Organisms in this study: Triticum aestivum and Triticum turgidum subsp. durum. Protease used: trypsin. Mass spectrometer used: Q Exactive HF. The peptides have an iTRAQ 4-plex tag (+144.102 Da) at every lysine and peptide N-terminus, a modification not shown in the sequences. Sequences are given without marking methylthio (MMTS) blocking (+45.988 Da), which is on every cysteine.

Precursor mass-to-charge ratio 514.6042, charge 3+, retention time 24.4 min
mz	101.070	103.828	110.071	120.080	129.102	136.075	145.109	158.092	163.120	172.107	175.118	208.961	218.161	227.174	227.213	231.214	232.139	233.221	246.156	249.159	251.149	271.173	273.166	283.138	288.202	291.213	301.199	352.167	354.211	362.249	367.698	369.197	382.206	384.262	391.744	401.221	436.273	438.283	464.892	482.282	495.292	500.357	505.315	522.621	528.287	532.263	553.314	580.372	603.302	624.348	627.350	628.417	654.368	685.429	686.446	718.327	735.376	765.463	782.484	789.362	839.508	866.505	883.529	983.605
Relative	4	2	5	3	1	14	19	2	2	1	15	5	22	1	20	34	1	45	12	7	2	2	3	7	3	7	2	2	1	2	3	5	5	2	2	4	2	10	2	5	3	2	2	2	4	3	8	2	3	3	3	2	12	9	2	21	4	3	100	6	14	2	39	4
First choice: QQMADAVTALHGR
Match confidence: 99%
Modified residues: only the fixed ones; Elemental formula: C61[13C]3H108N21[15N]O20S; Calculated monoisotopic mass: 1540.7902 Da; Precursor mass error: +0.4 ppm; Intensity explained: 22%; Precursor neutral mass: 1540.791 Da; Order taken from the database: none
Fragment annotation:
| m/z | ion |
|---|---|
| 175.12 | y1 |
| 232.14 | y2 |
| 369.20 | y3 |
| 482.28 | y4 |
| 553.31 | y5 |
| 654.37 | y6 |
| 273.17 | b1 |
| 401.22 | b2 |
| 532.26 | b3 |
| 603.30 | b4 |
| 718.33 | b5 |
| 789.36 | b6 |
| 158.09 | y1-NH3 |
| 352.17 | y3-NH3 |
| 101.07 | Imm-Q |
| 110.07 | Imm-H |
| 145.11 | whole tag |